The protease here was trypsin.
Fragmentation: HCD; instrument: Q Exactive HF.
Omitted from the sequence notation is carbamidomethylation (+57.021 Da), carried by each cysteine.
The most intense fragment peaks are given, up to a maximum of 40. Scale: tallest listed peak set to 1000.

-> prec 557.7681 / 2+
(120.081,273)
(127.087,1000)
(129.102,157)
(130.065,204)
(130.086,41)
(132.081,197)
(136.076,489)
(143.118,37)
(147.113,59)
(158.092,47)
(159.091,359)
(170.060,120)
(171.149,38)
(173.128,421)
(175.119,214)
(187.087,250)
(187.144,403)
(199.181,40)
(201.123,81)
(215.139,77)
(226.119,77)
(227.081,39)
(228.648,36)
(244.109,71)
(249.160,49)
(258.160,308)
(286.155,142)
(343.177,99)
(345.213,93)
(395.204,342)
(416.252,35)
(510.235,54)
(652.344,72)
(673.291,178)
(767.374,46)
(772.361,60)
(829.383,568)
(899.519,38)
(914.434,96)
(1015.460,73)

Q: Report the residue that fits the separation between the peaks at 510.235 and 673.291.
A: The distance between the peaks is 163.056, which fits the residue mass of tyrosine (Y), 163.063.

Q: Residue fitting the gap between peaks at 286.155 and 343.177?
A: The step is 57.022; glycine (G) has residue mass 57.021 and matches it.

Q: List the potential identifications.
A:
* VWGVYDGYR (99%)

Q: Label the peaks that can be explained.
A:
136.08  immonium Y
158.09  y(1)-NH3
159.09  immonium W
175.12  y(1)
244.11  int WG
258.16  a(2)
286.16  b(2)
343.18  b(3)
395.20  y(3)
510.24  y(4)
673.29  y(5)
772.36  y(6)
829.38  y(7)
1015.46  y(8)

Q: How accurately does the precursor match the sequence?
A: Using the theoretical m/z of 557.7694, one obtains an error of -2.4 ppm.

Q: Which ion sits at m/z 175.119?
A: m/z: 175.119 | Ion: y(1) | Description: the last residue (R), charge 1+

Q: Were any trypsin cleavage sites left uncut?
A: Count: 0.